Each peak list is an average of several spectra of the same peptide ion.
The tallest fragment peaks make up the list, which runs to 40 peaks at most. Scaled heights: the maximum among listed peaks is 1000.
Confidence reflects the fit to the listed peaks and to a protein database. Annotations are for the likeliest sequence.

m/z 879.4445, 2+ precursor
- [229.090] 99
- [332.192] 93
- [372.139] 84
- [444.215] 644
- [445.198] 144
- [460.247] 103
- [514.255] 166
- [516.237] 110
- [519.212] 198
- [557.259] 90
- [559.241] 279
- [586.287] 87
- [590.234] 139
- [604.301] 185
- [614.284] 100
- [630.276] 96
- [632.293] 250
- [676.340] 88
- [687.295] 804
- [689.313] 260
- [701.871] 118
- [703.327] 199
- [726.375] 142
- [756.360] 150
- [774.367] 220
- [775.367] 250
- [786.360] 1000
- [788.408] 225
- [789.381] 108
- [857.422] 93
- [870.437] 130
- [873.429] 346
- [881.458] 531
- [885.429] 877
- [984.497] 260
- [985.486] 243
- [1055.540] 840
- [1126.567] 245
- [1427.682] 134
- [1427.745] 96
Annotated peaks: 444.215 y4, 559.241 y5, 630.276 y6, 687.295 y7, 786.360 y8, 885.429 y9, 984.497 y10, 1055.540 y11, 1126.567 y12, 332.192 b3, 632.293 b7, 703.327 b8, 774.367 b9, 873.429 b10, 614.284 b7-H2O, 756.360 b9-H2O, 604.301 a7, 870.437 precursor-H2O++, 985.486 y10 iso1
Putative peptide: ALFGDGAAAVVVGADPDGR
Estimated confidence: very strong
Theoretical neutral mass: 1756.8744 Da
Matched intensity: 68%
Bonds covered: 10 of 18
Order not fixed by the main ion series: A1-F3, G4-A7, P16-R19

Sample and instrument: The analysed material came from Zea mays. Fragmentation by CID.